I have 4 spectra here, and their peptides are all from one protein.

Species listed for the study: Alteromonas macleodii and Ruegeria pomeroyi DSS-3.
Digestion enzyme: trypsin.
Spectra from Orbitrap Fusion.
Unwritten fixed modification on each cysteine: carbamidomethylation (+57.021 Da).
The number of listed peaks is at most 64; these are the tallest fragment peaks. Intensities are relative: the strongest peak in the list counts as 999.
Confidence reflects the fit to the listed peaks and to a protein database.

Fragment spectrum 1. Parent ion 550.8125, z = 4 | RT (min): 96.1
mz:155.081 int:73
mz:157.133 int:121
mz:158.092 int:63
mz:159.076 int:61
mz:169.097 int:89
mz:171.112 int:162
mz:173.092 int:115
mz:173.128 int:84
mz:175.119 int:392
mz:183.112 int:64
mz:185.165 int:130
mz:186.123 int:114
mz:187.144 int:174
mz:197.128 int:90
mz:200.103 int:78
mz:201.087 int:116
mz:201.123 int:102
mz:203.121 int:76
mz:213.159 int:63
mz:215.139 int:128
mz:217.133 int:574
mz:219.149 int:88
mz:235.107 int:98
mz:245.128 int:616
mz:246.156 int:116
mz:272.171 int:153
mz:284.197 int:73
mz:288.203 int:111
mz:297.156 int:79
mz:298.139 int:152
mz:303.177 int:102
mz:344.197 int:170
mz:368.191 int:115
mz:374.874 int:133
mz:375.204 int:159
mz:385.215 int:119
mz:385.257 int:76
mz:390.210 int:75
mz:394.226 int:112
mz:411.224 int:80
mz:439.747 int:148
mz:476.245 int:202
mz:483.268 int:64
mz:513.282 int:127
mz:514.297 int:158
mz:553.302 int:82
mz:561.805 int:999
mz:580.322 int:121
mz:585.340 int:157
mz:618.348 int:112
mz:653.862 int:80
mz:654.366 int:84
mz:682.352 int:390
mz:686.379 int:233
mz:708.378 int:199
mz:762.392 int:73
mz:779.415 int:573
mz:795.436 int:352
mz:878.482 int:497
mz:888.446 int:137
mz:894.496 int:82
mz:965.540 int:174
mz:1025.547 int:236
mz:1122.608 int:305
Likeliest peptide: GKAQPAEIVALPFVAQNYKR (confident, 99%)
Peak annotations: y1-NH3 158.092, b2-NH3 169.097, int(VA) 171.112, int(AE-CO) 173.092, y1 175.119, int(IV-CO) 185.165, b2 186.123, int(AQ) 200.103, int(AE) 201.087, int(IV) 213.159, int(PF-CO) 217.133, int(PF) 245.128, int(IVA) 284.197, int(AQP) 297.156, int(PAE) 298.139, int(PFV) 344.197, b4-NH3 368.191, y9^3 374.874, b4 385.215, y6^2 390.210, int(PAEI) 411.224, y7^2 439.747, b10^2 483.268, y8^2 513.282, b6 553.302, y9^2 561.805, y4 580.322, y10^2 618.348, y11^2 653.862, y11^2+i 654.366, b7 682.352, y5 708.378, y6-NH3 762.392, y6 779.415, b8 795.436, y7 878.482, b9 894.496, b10 965.540, y8 1025.547, y9 1122.608

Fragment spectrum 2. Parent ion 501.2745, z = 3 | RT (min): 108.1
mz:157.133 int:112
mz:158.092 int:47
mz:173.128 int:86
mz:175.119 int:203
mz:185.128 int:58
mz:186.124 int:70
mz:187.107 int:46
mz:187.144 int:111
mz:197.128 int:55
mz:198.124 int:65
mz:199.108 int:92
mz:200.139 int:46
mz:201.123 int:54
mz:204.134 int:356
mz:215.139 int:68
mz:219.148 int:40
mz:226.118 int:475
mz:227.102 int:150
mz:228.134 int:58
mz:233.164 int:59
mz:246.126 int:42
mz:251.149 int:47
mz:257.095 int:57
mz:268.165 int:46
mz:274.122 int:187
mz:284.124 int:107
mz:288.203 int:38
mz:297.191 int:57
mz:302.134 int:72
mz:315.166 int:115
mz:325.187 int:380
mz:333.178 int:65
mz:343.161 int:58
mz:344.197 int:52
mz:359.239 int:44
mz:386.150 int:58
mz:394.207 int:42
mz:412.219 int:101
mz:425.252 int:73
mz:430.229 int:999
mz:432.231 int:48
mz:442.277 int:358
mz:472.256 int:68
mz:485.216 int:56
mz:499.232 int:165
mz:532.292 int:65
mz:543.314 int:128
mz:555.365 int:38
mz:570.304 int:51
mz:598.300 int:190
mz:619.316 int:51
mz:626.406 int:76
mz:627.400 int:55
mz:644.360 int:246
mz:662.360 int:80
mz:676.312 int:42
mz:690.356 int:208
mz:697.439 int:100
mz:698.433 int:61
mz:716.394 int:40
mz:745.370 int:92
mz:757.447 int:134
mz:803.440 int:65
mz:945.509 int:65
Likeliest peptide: LCPQVFLTLPEGK (confident, 99%)
Peak annotations: y2-H2O 186.124, y2-NH3 187.107, y2 204.134, a2 246.126, b2 274.122, int(PEG) 284.124, y3-H2O 315.166, int(PQV) 325.187, y3 333.178, int(CPQ) 386.150, y4-H2O 412.219, y4 430.229, int(PQVF) 472.256, int(CPQV) 485.216, b4 499.232, y5 543.314, a5 570.304, b5 598.300, y6 644.360, b6 745.370, y7 757.447

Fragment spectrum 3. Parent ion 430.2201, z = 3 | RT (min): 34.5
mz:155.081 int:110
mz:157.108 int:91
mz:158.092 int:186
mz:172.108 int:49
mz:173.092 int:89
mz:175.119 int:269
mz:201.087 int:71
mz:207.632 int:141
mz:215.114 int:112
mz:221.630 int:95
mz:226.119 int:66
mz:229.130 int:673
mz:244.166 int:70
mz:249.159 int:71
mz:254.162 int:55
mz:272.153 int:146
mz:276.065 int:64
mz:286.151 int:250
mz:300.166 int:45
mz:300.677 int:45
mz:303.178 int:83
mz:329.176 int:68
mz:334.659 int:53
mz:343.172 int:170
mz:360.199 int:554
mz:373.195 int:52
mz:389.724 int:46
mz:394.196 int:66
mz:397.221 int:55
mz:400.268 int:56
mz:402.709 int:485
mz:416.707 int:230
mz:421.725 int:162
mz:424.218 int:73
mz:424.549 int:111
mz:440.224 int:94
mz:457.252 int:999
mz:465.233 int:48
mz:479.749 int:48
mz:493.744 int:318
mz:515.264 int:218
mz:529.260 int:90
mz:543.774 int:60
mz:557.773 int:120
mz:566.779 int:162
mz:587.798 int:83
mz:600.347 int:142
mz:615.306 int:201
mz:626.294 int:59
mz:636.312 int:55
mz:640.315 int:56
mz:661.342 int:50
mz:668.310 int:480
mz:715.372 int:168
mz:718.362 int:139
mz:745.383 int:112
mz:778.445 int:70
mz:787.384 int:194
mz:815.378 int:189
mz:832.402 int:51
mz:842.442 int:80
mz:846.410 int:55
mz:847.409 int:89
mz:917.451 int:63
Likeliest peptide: RREEGGFPGAGR (confident, 99%)
Peak annotations: int(PG) 155.081, b2^2 157.108, y1-NH3 158.092, y1 175.119, y2-NH3 215.114, b3^2 221.630, int(PGA) 226.119, y5^2 229.130, b4^2 286.151, y3 303.178, b6-NH3^2 334.659, b6^2 343.172, y4 360.199, b7^2 416.707, precursor-H2O^3 424.218, precursor-NH3^3 424.549, y5-NH3 440.224, y5 457.252, b8^2 465.233, b9^2 493.744, b10^2 529.260, b11^2 557.773, y11^2 566.779, y7 661.342, b6-NH3 668.310, y8 718.362, b7-NH3 815.378, b7 832.402, y9 847.409
Another precursor seems to contribute: IKEAMDAERPK, charge 3, m/z 429.90; its peaks: y2 244.166, y3 400.268, y5 600.347, y6 715.372, y7 846.410, y8 917.451

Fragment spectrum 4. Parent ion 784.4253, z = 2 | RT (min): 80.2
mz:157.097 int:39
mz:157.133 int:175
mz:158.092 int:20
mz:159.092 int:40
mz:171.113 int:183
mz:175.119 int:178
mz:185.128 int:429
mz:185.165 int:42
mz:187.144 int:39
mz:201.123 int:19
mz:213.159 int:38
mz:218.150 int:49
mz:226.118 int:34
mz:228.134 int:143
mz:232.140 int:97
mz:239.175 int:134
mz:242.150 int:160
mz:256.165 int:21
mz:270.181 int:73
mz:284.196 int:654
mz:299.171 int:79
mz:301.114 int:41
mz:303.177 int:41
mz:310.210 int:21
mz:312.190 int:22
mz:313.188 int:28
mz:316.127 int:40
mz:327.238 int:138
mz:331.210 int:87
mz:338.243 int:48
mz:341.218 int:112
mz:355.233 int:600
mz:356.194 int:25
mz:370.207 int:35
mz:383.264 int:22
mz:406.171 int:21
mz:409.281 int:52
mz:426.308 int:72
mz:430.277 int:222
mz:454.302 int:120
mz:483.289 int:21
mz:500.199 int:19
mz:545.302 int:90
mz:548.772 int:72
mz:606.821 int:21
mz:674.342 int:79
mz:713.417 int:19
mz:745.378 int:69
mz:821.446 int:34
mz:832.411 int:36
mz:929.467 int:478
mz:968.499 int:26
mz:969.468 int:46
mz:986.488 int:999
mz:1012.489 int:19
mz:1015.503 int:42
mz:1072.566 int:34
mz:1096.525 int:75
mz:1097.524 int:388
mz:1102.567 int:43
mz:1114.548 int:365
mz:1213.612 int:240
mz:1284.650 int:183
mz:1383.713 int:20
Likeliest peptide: ALVAVQGPSAEDVVGR (confident, 99%)
Peak annotations: int(VG) 157.097, a2 157.133, y1-NH3 158.092, int(VA) 171.113, y1 175.119, b2 185.128, int(LV-CO) 185.165, int(LV) 213.159, int(VQ) 228.134, y2 232.140, int(VVG) 256.165, int(VAV) 270.181, b3 284.196, int(AVQ) 299.171, a4 327.238, y3 331.210, b4 355.233, int(AVQG) 356.194, int(LVAV) 383.264, a5 426.308, y4 430.277, b5 454.302, int(PSAED) 500.199, y5 545.302, y11-H2O^2 548.772, y6 674.342, y7 745.378, y8 832.411, y9 929.467, y10-NH3 969.468, y10 986.488, y11-NH3 1097.524, y11 1114.548, y12 1213.612, y13 1284.650, y14 1383.713

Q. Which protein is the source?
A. aminomethyltransferase (gcvT, Q5LLH0, Ruegeria pomeroyi).

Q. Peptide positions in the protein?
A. LCPQVFLTLPEGK (73-85), ALVAVQGPSAEDVVGR (143-158), RREEGGFPGAGR (259-270), GKAQPAEIVALPFVAQNYKR (346-365).

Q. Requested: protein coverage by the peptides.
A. Coverage: 61 of 365 residues, 17%.